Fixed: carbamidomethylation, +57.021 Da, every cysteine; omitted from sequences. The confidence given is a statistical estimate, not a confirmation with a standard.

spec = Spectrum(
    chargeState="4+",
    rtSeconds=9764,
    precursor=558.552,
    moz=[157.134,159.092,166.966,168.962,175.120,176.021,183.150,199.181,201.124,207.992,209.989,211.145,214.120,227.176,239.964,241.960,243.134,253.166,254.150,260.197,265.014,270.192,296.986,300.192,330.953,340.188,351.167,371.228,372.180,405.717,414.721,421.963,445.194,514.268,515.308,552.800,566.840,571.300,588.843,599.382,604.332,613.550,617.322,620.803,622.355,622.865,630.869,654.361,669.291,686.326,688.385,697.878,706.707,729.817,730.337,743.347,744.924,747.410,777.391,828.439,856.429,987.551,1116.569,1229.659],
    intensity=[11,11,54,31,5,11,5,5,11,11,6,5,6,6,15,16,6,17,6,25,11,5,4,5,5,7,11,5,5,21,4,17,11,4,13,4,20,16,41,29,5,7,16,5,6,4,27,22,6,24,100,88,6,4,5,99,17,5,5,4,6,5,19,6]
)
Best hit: IRWDDGLDQYRLTPLELK
Est. probability: 0.99
PTMs: none | Molecular formula: C101H159N27O30 | Precursor neutral mass: 2230.179 Da
What each peak is: imm. W at 159.092, int(PL-CO) at 183.150, int(PL) at 211.145, int(LE) at 243.134, b2-NH3 at 253.166, y2 at 260.197, b2 at 270.192, y5^2 at 300.192, int(PLE) at 340.188, y3-H2O at 371.228, b6^2 at 372.180, y9^2 at 566.840, b4 at 571.300, y5 at 599.382, y10-NH3^2 at 622.355, y10^2 at 630.869, b5 at 686.326, y11^2 at 688.385, y17^3 at 706.707, b6 at 743.347, y12^2 at 744.924, a7 at 828.439, b7 at 856.429

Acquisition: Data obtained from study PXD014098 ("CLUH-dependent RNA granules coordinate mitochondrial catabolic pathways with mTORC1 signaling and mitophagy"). The sample is from Mus musculus. Protease for the digest: trypsin. Data were collected with HCD fragmentation on Q Exactive.